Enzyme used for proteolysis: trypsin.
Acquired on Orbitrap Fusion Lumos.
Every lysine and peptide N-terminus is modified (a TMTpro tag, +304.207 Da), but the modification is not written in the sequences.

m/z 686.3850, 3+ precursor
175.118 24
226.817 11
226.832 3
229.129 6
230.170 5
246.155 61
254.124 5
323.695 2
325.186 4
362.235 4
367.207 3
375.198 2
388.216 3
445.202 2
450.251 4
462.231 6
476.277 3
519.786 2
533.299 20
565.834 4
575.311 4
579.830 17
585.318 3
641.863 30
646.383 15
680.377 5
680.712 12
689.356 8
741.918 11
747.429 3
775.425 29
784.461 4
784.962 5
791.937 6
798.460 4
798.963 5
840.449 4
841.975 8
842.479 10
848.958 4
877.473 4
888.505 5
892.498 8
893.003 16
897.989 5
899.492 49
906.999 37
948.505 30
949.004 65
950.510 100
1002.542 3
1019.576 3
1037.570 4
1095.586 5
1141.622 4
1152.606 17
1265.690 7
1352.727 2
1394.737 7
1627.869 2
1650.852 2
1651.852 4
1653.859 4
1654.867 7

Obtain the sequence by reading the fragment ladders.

A precursor at m/z 686.3850 with charge 3+ means a neutral mass of 2056.133 Da.

The y series goes from the C-terminus, and its starting value is water plus a proton (19.018):
y1 175.118: +156.100 = R
y2 246.155: +71.037 = A
y3 375.198: +129.043 = E
y4 462.231: +87.033 = S
y5 575.311: +113.080 = L/I
y6 689.356: +114.045 = N
y8 899.492: +210.136 = perhaps L/I + P (order unknown)
Step from the last y ion to MH+: 1157.65 = a gap, not read here

For the b series, read from the N-terminus and start from a proton (1.007):
b1 362.235: +361.228 = G with the terminal +304.21
b2 476.277: +114.042 = N
b3 533.299: +57.022 = G
b4 646.383: +113.084 = L/I
b5 775.425: +129.042 = E
b6 888.505: +113.080 = L/I
b(n) 1002.542: +114.037 = possibly N, or G + G

Given the precursor mass, the b ion at 1002.542 and the y ion at 899.492 break bonds that are 156.11 apart: R

Putting the steps together: GNGLEL[114.037 Da]R[210.136 Da]NLSEAR. This is not a full sequence. Read L as L or I.

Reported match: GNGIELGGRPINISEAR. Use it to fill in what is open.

114.037 Da is GG, whose residues add up to 114.043.
210.136 Da is PI, whose residues add up to 210.137.
The peptide's calculated mass is 2056.135 Da.

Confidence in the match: secure, 99%
Peaks accounted for: y2 = 246.16, y8 = 899.49, y12(2+) = 641.86, b5 = 775.43, y1 = 175.12, b3 = 533.30, b9(2+) = 579.83, y11-17 = 1152.61, b4 = 646.38, parent-17(3+) = 680.71, b12(2+) = 741.92, b14(2+) isotope = 842.48, b14(2+) = 841.98, y6 = 689.36, y13-17 = 1394.74, y12-17 = 1265.69, y2-17 = 229.13, y4 = 462.23, b13(2+) isotope = 798.96, parent-18(3+) = 680.38, b15-17(2+) = 897.99, y10-17 = 1095.59, b6 = 888.51, internal-PIN = 325.19, b13(2+) = 798.46, b1 = 362.24, b9-17 = 1141.62, y8(2+) = 450.25, y5 = 575.31, b2 = 476.28, a5 = 747.43, y11(2+) = 585.32, b8 = 1002.54, y9-17(2+) = 519.79, y4-17 = 445.20, y3 = 375.20